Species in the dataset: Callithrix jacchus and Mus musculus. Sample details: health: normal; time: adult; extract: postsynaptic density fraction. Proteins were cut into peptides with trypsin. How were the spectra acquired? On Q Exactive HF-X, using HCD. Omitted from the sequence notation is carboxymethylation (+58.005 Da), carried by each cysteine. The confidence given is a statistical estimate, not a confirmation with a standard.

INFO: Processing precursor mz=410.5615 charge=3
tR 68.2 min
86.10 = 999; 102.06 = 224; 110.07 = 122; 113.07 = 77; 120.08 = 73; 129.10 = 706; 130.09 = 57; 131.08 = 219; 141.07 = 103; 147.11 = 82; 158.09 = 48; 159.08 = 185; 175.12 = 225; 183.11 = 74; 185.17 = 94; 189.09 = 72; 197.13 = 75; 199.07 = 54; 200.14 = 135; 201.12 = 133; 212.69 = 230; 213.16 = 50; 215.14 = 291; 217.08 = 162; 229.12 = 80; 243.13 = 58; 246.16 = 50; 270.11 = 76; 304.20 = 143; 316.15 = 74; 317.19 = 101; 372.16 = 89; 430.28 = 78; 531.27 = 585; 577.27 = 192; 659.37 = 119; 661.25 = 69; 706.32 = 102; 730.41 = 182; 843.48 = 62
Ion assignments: 86.10 (imm. L/I); 102.06 (imm. E); 131.08 (a2); 141.07 (b2-18); 158.09 (y1-17); 159.08 (b2); 175.12 (y1); 185.17 (int. VL-28); 189.09 (int. SE-28); 199.07 (int. SE-18); 200.14 (int. AK); 201.12 (int. EV-28); 213.16 (int. VL); 217.08 (int. SE); 229.12 (int. EV); 270.11 (b3-18); 316.15 (int. SEV); 531.27 (y4); 659.37 (y5); 730.41 (y6); 843.48 (y7)
ID: ASEVLAKPQMR - firm, 99%
Mods: none | Molecular formula: C52H92N16O16S | Precursor error: +2.3 ppm | Explained intensity: 59% | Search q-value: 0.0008 | Stretches of unproven order: A1-S2, E3-V4, P8-M10